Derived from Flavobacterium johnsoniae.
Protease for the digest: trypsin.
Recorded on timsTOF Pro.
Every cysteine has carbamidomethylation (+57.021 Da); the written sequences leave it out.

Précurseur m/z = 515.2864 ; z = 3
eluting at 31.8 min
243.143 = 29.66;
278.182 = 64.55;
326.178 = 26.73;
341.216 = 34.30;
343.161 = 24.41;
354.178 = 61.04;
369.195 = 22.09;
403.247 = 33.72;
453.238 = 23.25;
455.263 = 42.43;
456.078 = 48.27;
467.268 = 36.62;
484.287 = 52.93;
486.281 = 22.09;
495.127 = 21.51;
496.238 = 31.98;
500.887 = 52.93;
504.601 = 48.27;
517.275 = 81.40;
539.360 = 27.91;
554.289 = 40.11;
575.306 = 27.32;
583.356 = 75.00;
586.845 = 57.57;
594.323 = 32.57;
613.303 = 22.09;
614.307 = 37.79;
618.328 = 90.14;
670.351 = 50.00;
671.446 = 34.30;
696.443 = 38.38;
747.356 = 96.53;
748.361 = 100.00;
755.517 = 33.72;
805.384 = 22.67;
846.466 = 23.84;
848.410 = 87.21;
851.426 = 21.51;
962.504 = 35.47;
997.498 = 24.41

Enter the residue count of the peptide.
Its length is 13 residues.

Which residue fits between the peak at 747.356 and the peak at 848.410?
With a residue mass of 101.048, threonine (T) matches the gap of 101.054.

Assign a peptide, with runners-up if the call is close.
LKNQVITETDLNR (near certain, 99%)

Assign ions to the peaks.
517.275 (y4), 618.328 (y5), 747.356 (y6), 848.410 (y7), 484.287 (b4), 583.356 (b5), 696.443 (b6), 467.268 (b4-NH3), 455.263 (b8-NH3²⁺), 341.216 (int. QVI), 343.161 (int. DLN)

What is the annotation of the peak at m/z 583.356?
The ion b5 accounts for m/z 583.356: the first 5 residues (LKNQV), charge 1+.